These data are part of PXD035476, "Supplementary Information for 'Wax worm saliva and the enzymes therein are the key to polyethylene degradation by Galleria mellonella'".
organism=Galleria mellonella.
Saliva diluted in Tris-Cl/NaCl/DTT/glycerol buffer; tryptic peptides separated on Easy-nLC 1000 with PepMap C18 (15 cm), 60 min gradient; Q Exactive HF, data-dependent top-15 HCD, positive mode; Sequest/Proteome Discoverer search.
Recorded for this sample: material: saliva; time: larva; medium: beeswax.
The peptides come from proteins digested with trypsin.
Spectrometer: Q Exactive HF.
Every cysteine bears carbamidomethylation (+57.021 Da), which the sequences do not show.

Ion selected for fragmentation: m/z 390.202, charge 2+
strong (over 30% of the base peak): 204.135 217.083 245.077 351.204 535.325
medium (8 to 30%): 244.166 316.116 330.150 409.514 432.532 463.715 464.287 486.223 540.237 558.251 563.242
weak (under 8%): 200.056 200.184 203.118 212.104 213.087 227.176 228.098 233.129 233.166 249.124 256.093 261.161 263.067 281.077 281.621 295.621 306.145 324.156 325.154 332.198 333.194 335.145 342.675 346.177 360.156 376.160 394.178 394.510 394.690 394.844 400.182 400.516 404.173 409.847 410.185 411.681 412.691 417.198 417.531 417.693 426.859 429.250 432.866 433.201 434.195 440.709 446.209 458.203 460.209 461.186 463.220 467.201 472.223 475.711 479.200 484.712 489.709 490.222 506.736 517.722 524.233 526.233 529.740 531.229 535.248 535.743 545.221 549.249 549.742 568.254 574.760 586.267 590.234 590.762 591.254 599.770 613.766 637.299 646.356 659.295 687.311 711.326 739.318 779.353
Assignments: 204.135: y2; 351.204: y3; 464.287: y4; 535.325: y5; 245.077: b2; 316.116: b3; 333.194: y3-H2O; 646.356: y6-H2O; 558.251: b5-H2O; 217.083: a2; 233.166: int LF-CO; 261.161: int LF; 332.198: int ALF
Rank 1: DEALFGK
ID confidence: 95%
Molecular formula: C35H54N8O12
Calculated mass: 778.3861 Da
Share of listed intensity explained: 53%
From protein: Gloverin-like (LOC113517245, A0A6J1WQI3)
Residues: 77-83
Taxon: Galleria mellonella
Stretches of unproven order: D1-E2, G6-K7